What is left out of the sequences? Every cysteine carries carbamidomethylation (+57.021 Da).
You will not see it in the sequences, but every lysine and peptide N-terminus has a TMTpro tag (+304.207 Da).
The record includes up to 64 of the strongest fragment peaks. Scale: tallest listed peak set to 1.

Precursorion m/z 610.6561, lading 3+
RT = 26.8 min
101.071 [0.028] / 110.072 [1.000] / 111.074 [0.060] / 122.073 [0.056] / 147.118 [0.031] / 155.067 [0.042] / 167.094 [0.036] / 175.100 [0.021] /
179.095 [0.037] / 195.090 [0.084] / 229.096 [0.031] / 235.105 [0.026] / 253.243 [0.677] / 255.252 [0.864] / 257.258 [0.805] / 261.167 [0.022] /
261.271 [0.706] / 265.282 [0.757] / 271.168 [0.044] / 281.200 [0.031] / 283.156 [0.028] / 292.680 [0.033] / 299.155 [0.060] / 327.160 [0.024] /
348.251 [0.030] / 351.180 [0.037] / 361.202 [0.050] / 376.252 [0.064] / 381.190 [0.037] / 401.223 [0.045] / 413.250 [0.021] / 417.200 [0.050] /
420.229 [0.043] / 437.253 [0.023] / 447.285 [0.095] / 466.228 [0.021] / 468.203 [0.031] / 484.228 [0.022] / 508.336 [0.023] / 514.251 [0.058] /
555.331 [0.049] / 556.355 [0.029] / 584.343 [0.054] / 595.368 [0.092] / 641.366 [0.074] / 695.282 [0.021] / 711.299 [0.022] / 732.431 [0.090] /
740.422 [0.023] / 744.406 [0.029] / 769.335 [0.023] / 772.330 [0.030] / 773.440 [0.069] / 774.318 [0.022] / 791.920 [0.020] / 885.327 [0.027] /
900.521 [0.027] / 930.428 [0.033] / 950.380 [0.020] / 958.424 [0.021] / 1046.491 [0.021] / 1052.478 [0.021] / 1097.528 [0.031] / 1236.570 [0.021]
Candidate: AAHGCEPAHSGK (secure)
Calculated monoisotopic mass: 1828.9499 Da; Explained intensity: 25%; Protein: Transforming, acidic coiled-coil containing protein 1 (Tacc1, A0A8C2LAP1); Protein's organism: Cricetulus griseus; Residues the ladder does not order: C5-E6, G11-K12
Explained peaks: imm(H) = 110.07 | imm(H) isotope = 111.07 | b_3++ = 292.68 | a_1 = 348.25 | b_1 = 376.25 | b_2 = 447.29 | y_2 = 508.34 | b_7++ = 514.25 | a_3 = 556.36 | b_3 = 584.34 | y_3 = 595.37 | b_4 = 641.37 | y_4 = 732.43 | y_6 = 900.52 | b_6 = 930.43

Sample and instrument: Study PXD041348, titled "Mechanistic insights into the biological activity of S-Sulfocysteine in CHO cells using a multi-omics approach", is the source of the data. organism=Cricetulus griseus. Digestion enzyme: trypsin. The spectra were recorded on timsTOF Pro.